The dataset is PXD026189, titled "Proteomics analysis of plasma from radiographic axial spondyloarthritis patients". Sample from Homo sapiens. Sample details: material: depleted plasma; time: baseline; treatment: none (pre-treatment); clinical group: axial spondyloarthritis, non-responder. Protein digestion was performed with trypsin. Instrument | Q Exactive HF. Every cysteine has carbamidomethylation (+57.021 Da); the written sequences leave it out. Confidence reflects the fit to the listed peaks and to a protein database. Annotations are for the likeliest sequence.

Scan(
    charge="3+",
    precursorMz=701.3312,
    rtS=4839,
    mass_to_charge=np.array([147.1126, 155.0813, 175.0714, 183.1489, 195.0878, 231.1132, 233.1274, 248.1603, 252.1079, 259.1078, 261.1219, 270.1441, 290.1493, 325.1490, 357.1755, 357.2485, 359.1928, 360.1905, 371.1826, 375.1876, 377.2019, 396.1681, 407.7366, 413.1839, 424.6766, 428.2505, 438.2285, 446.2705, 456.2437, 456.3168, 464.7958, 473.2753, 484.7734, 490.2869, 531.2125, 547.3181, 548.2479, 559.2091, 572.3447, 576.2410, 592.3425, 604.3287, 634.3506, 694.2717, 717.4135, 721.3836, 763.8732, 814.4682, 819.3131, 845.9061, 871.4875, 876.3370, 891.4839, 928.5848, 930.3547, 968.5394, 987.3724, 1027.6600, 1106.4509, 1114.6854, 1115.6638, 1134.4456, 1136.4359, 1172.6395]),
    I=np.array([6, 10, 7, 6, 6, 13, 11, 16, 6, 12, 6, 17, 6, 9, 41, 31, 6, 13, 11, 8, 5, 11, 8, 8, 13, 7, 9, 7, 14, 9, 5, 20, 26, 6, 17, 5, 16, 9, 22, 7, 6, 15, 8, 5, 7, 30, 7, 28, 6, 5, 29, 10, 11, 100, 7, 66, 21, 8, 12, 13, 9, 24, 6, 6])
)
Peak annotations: 147.11 = y1 | 248.16 = y2 | 377.20 = y3 | 490.29 = y4 | 604.33 = y5 | 717.41 = y6 | 814.47 = y7 | 407.74 = y7++ | 871.49 = y8 | 968.54 = y9 | 484.77 = y9++ | 1172.64 = y11 | 763.87 = y14++ | 259.11 = b2 | 413.18 = b4 | 576.24 = b5 | 930.35 = b8 | 987.37 = b9 | 1134.45 = b10 | 359.19 = y3-H2O | 231.11 = a2 | 548.25 = a5 | 1106.45 = a10 | 252.11 = internal-GHG | 357.18 = internal-NIE | 592.34 = internal-PGPLNI
Sequences that fit:
1. [-17.0265]-QFGPYCGHGFPGPLNIETK (very strong)
Calculated monoisotopic mass: 2100.9727 Da | Share of listed intensity explained: 45% | Protein: Complement C1s subcomponent (C1S, P09871) | Order taken from the database: Q1-F2, G3-P4, C6-H8
Looks chimeric with: SSLSVPYVIVPLK (2+), giving 175.07 = b2 | 357.25 = y3 | 375.19 = b4 | 456.32 = y4 | 928.58 = y8 | 1027.66 = y9 | 1114.69 = y10